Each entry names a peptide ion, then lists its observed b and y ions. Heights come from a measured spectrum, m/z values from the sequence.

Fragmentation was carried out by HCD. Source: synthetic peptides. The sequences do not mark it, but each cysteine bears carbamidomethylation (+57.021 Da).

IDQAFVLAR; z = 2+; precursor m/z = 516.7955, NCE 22
175.119[8] (y1+)
229.118[43] (b2+)
246.156[21] (y2+)
303.192[2] (y5++)
357.177[49] (b3+)
359.240[38] (y3+)
402.740[60] (y7++)
428.214[33] (b4+)
458.309[52] (y4+)
460.253[11] (y8++)
575.282[14] (b5+)
605.377[100] (y5+)
674.351[11] (b6+)
676.414[83] (y6+)
787.435[11] (b7+)
804.473[59] (y7+)
858.472[2] (b8+)
919.500[54] (y8+)

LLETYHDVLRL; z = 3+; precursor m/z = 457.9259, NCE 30
132.102[16] (y1+)
227.175[23] (b2+)
288.203[9] (y2+)
376.724[88] (y6++)
401.287[13] (y3+)
458.256[29] (y7++)
500.355[29] (y4+)
508.780[50] (y8++)
573.301[100] (y9++)
615.382[74] (y5+)
620.838[9] (b10++)
629.843[80] (y10++)
752.441[53] (y6+)
915.505[20] (y7+)
1016.552[12] (y8+)
1145.595[1] (y9+)

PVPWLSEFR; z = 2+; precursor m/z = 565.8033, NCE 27
197.128[16] (b2+)
322.187[4] (y2+)
467.743[100] (y7++)
517.277[3] (y8++)
538.262[5] (y4+)
651.346[13] (y5+)
837.425[7] (y6+)
934.478[58] (y7+)

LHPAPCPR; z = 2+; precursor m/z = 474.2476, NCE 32
175.119[3] (y1+)
251.150[45] (b2+)
272.172[1] (y2+)
349.176[1] (y6++)
417.706[4] (y7++)
529.255[7] (y4+)
600.292[3] (y5+)
697.345[100] (y6+)

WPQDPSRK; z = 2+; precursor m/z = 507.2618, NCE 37
147.113[12] (y1+)
284.139[6] (b2+)
303.214[2] (y2+)
365.696[2] (y6++)
390.246[3] (y3+)
412.198[3] (b3+)
414.222[44] (y7++)
487.299[100] (y4+)
527.225[2] (b4+)
602.326[27] (y5+)
730.384[27] (y6+)
827.437[39] (y7+)

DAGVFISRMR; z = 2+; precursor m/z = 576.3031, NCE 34
175.119[38] (y1+)
187.071[11] (b2+)
244.093[32] (b3+)
306.159[3] (y2+)
343.161[10] (b4+)
405.226[7] (y6++)
454.760[4] (y7++)
483.271[12] (y8++)
490.230[2] (b5+)
518.790[100] (y9++)
549.293[7] (y4+)
662.377[5] (y5+)
809.445[9] (y6+)
846.447[3] (b8+)
908.513[2] (y7+)
965.535[2] (y8+)
977.487[2] (b9+)

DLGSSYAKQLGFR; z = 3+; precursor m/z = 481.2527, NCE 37
175.119[35] (y1+)
229.118[35] (b2+)
286.140[6] (b3+)
322.187[8] (y2+)
373.172[1] (b4+)
374.727[17] (y6++)
379.209[59] (y3+)
410.245[19] (y7++)
491.777[21] (y8++)
492.293[70] (y4+)
535.293[25] (y9++)
578.809[15] (y10++)
607.320[72] (y11++)
620.352[100] (y5+)
748.446[77] (y6+)
819.484[84] (y7+)
982.547[21] (y8+)
1069.579[9] (y9+)

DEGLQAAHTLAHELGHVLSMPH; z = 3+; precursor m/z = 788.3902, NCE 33
156.077[71] (y1+)
245.077[22] (b2+)
253.130[100] (y2+)
302.098[53] (b3+)
384.170[5] (y3+)
410.710[4] (y7++)
415.182[10] (b4+)
439.221[5] (y8++)
471.202[8] (y4+)
495.763[2] (y9++)
543.241[4] (b5+)
560.284[3] (y10++)
584.286[13] (y5+)
614.278[5] (b6+)
622.805[5] (b12++)
628.814[3] (y11++)
664.332[2] (y12++)
683.354[8] (y6+)
685.315[2] (b7+)
687.326[7] (b13++)
720.874[1] (y13++)
743.868[4] (b14++)
771.398[3] (y14++)
772.379[6] (b15++)
820.413[4] (y7+)
822.374[3] (b8+)
839.928[9] (y15++)
840.908[15] (b16++)
875.446[5] (y16++)
877.435[8] (y8+)
890.442[7] (b17++)
910.965[8] (y17++)
923.422[2] (b9+)
946.984[6] (b18++)
974.994[5] (y18++)
990.519[7] (y9+)
1031.536[2] (y19++)
1036.506[3] (b10+)
1060.047[2] (y20++)
1107.543[5] (b11+)
1119.562[2] (y10+)
1256.620[2] (y11+)